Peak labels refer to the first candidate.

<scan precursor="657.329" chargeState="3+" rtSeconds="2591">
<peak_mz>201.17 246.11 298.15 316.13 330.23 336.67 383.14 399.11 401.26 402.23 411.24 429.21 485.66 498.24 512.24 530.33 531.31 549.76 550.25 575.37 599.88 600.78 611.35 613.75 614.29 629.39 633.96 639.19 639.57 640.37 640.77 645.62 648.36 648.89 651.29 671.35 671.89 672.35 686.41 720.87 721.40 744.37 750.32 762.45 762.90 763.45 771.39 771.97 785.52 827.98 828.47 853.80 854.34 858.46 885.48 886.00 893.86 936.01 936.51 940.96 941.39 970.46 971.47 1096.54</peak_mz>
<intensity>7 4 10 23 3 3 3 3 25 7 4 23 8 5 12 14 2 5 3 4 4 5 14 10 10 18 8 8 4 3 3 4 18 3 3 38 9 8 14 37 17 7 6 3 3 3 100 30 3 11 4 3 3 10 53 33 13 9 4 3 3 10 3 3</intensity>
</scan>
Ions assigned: y2 (246.11) | y5 (575.37) | y6 (672.35) | y6^2 (336.67) | y9 (970.46) | y9^2 (485.66) | y11^2 (613.75) | y12^2 (671.35) | y13^2 (720.87) | y14^2 (771.39) | y15^2 (827.98) | y16^2 (885.48) | y17^2 (936.01) | b2 (201.17) | b3 (316.13) | b4 (429.21) | b5 (530.33) | b6 (629.39) | b7 (744.37) | b3-H2O (298.15) | b4-H2O (411.24) | b5-H2O (512.24) | b6-H2O (611.35) | a4 (401.26) | b5+i (531.31) | y9+i (971.47)
Rank 1: VTDITVDQKPNSPAEEAR (prob. 0.99)
Elemental formula: C82H136N24O32
Calculated monoisotopic mass: 1968.9752 Da
Share of listed intensity explained: 64%
Bonds covered: 11 of 17
Organism: Prymnesium parvum
Neutral mass: 1968.965 Da
Residues whose order the peaks leave open: Q8-K9, P10-S12, A14-E16, A17-R18

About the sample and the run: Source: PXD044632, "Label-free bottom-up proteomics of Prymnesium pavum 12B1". Species sampled: Prymnesium parvum. Sample details: strain: 12B1; material: lyophilized cell pellet; extract: tryptic peptides (urea/SDS lysate). Proteolysis was carried out with trypsin. For these measurements the instrument was Orbitrap Fusion and fragmentation was done by CID. Expect fragment mass errors of up to 0.5 m/z.